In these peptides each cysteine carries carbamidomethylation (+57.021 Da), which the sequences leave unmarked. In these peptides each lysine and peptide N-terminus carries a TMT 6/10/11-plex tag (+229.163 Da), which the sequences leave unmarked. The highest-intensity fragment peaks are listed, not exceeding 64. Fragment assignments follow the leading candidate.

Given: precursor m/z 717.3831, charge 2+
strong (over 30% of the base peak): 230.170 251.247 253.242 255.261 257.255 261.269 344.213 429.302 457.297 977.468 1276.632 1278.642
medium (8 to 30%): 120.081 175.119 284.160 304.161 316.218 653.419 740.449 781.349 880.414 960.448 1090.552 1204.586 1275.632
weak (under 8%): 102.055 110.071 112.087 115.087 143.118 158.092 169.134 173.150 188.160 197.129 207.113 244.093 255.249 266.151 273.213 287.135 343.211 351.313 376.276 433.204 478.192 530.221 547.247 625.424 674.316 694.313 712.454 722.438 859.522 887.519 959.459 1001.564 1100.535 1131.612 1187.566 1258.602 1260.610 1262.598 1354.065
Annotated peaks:
- 977.468: y8
- 344.213: b1
- 230.170: tag ion
- 457.297: b2
- 429.302: a2
- 175.119: y1
- 316.218: a1
- 1090.552: y9
- 304.161: y2
- 740.449: b5
- 653.419: b4
- 120.081: immonium F
- 960.448: y8-NH3
- 781.349: y6
- 880.414: y7
- 284.160: internal-PVS
- 158.092: y1-NH3
- 530.221: y4-NH3
- 169.134: internal-PV-CO
- 547.247: y4
- 197.129: internal-PV
- 959.459: y8-H2O
- 722.438: b5-H2O
- 694.313: y5
- 112.087: immonium R-NH3
- 625.424: a4
- 712.454: a5
- 674.316: internal-PVSFNE
- 887.519: b6
- 287.135: y2-NH3
- 859.522: a6
- 266.151: internal-PVS-H2O
- 1001.564: b7
- 433.204: y3
- 478.192: internal-SFNE
- 244.093: internal-NE
- 102.055: immonium E
Peptide: NIPVSFNEER - near certain
Modified residues: only the fixed ones
Calculated monoisotopic mass: 1432.7513 Da
Precursor error: +0.2 ppm
Intensity explained: 53%

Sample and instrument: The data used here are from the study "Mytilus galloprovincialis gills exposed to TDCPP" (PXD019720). Sample: Mytilus galloprovincialis. Experimental condition: run type: fraction series; material: gills; mixed conditions: control, solvent control (acetone) and TDCPP 10 µg/L at 7 and 28 days; extract: high pH reversed-phase peptide fraction; fraction: fraction 4. The digest was prepared with trypsin. Mass spectrometer used: LTQ Orbitrap Elite.